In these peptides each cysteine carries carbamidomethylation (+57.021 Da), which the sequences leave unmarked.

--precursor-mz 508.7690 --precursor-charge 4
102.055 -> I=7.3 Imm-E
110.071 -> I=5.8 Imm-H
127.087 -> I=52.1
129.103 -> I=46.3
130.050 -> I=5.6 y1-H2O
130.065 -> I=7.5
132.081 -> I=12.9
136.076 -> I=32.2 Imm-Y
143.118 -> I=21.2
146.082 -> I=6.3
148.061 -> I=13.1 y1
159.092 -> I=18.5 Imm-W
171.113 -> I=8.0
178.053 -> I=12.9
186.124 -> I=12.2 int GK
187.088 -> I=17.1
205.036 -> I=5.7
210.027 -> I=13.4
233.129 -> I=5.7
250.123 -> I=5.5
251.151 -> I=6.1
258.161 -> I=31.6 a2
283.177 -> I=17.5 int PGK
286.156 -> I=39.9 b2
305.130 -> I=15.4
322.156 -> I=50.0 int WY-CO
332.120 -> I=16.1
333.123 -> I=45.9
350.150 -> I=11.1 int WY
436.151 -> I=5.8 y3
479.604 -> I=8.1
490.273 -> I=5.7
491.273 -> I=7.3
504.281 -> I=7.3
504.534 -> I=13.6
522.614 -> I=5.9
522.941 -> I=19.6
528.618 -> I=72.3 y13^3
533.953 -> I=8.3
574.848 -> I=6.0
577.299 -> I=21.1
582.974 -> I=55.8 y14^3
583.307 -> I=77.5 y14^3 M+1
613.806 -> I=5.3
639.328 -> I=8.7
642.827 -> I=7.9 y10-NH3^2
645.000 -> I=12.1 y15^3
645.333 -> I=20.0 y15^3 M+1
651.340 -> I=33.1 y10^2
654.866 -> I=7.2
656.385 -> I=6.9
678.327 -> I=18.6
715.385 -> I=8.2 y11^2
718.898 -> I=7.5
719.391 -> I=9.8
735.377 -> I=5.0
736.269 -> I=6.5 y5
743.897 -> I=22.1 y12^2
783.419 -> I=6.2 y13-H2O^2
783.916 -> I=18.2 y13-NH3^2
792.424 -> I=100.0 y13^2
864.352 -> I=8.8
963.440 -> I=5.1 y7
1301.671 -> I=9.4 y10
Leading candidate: VWYPGKPLKVKYHCQE
Assignment confidence: 99%
Other contenders: -
Modifications: only the fixed ones
Formula: C96H142N24O23S
Precursor mass error: +3.4 ppm
Backbone bonds with an ion: 10 of 15
Source protein: Retinoic acid receptor responder protein 1 (RARRES1, P49788)
Protein positions: 255-270
Taxon: Homo sapiens
Measured neutral mass: 2031.047 Da
Order taken from the database: P7-K9, V10-K11, Y12-H13, C14-Q15

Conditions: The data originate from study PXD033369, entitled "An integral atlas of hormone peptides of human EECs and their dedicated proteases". This one is from Homo sapiens. Recorded for this sample: genotype: wild type. Digestion protocol: none (no protease). What were the spectra measured on? Orbitrap Exploris 480.